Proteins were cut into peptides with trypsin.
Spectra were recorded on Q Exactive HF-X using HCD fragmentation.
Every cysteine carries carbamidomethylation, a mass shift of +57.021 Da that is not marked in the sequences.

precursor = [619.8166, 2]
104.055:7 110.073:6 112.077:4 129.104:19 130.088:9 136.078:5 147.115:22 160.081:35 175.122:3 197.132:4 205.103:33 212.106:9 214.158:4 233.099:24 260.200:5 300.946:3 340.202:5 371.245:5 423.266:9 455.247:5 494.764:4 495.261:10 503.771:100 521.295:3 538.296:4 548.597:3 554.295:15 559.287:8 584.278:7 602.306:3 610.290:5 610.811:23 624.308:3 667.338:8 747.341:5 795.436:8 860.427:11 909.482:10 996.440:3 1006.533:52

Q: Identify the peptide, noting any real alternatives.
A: MTPNKEDYLK, probability 99%

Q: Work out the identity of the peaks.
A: 104.06: imm. M; 129.10: y1-H2O; 130.09: y1-NH3; 136.08: imm. Y; 147.12: y1; 205.10: a2; 212.11: int. PN; 233.10: b2; 260.20: y2; 340.20: int. PNK; 423.27: y3; 455.25: y7^2+; 494.76: y8-H2O^2+; 495.26: y8-NH3^2+; 503.77: y8^2+; 538.30: y4; 554.30: y9^2+; 584.28: int. PNKED; 610.81: parent-H2O^2+; 667.34: y5; 747.34: int. PNKEDY; 795.44: y6; 909.48: y7; 1006.53: y8

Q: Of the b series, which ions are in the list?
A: b2.

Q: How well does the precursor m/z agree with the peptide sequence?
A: m/z calculated: 619.8079. Resulting error: +14.0 ppm.